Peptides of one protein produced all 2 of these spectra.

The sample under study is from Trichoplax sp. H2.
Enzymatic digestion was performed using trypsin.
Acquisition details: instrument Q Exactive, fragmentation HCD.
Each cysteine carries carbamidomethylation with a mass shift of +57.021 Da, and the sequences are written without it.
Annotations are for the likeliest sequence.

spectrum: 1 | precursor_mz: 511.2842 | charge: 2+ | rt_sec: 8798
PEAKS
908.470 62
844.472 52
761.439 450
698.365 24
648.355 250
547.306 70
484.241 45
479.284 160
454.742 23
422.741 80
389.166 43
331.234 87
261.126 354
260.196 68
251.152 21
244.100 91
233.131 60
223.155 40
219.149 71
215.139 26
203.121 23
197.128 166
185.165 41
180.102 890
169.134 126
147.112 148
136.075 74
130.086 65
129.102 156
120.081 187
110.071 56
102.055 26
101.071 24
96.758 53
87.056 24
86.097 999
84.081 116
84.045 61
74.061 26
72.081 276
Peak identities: 74.061 (imm. T), 84.081 (imm. K-17), 86.097 (imm. L/I), 129.102 (y1-18), 130.086 (y1-17), 147.112 (y1), 197.128 (b2-64), 215.139 (int(LT)), 233.131 (a2), 260.196 (y2), 261.126 (b2), 331.234 (y3), 389.166 (int(TTDA)), 422.741 (y8-64^2), 454.742 (y8^2), 479.284 (p-64^2), 547.306 (y5), 648.355 (y6), 698.365 (b7-64), 761.439 (y7), 844.472 (y8-64), 908.470 (y8)
Ranked matches:
1) LM[Oxidation]LTTDALK	0.99

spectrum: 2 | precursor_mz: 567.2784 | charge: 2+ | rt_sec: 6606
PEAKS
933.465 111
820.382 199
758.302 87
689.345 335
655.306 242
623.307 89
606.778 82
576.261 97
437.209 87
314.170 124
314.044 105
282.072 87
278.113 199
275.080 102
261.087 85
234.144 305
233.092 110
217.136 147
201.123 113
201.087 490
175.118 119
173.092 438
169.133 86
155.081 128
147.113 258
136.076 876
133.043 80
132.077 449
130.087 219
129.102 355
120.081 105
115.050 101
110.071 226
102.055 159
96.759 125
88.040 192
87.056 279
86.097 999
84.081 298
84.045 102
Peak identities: 84.045 (imm. E-18), 84.081 (imm. K-17), 86.097 (imm. L/I), 87.056 (imm. N), 88.040 (imm. D), 102.055 (imm. E), 129.102 (y1-18), 130.087 (y1-17), 147.113 (y1), 173.092 (a2), 201.087 (b2), 314.170 (b3), 576.261 (y5), 655.306 (b6-17), 689.345 (y6), 820.382 (y7), 933.465 (y8)
Ranked matches:
1) AELMLNDAEK	0.99

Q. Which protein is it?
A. Fimbrin (TRIADDRAFT_59479, B3S5U5, Trichoplax adhaerens).

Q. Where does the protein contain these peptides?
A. LMLTTDALK (313-321), AELMLNDAEK (329-338).

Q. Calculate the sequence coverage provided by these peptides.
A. Covered residues: 19/645 (3%).